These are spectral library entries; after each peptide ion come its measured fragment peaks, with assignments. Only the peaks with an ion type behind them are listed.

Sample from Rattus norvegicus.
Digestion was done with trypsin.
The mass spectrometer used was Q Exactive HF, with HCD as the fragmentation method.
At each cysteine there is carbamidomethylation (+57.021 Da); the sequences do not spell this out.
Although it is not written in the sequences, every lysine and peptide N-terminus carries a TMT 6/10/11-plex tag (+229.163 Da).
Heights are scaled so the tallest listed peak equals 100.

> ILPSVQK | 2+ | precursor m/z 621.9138
(101.0715 9%) imm. Q|(230.1706 100%) intact tag|(315.2601 23%) a(1)|(343.2548 58%) b(1)|(376.2766 60%) y(1)|(456.3395 43%) b(2)|(504.3358 14%) y(2)|(787.4893 60%) y(5)
Certainty: very likely, 95%

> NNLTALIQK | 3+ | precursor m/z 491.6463
(101.0716 7%) imm. Q|(230.1706 32%) intact tag|(244.1584 9%) y(2)-17^2+|(344.2134 5%) b(1)|(376.2760 91%) y(1)|(458.2571 29%) b(2)|(486.3259 8%) y(2)-18|(487.3126 24%) y(2)-17
(504.3351 100%) y(2)|(543.3428 5%) a(3)|(571.3416 14%) b(3)|(617.4225 35%) y(3)|(654.3793 20%) b(4)-18|(672.3893 22%) b(4)|(715.4261 6%) a(5)|(725.4156 9%) b(5)-18
(730.5021 7%) y(4)|(743.4265 74%) b(5)|(856.5105 38%) b(6)
Certainty: near certain, 99%